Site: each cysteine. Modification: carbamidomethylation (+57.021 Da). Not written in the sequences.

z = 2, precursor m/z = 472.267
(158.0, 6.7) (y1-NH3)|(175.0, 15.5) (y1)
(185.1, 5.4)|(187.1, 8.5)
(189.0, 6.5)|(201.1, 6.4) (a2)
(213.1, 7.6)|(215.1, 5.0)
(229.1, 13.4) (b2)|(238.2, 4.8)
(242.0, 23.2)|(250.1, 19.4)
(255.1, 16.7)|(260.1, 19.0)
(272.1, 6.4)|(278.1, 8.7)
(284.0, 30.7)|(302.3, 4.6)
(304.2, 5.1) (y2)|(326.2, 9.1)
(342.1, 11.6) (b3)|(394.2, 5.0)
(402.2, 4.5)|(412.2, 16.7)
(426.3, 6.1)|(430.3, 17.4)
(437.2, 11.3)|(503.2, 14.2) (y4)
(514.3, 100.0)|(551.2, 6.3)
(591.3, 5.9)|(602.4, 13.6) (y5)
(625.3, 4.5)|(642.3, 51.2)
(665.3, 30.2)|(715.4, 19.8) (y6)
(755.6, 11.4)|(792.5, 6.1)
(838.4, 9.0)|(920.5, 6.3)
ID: VEIVAQER
Confidence: very likely
Cleavages seen: 5 of 7
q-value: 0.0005
Observed mass: 942.519 Da
Order taken from the database: V1-E2, A5-Q6

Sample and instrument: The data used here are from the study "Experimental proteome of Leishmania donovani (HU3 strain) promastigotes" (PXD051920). Source species: Leishmania donovani. Conditions of this sample: strain: HU3; material: promastigote cells; time: mid-logarithmic growth phase; medium: RPMI with 10% fetal bovine serum and hemin. The protease used was trypsin. Instrument for these spectra: LTQ Orbitrap Velos. The fragment scans are low resolution (about ±0.5 m/z).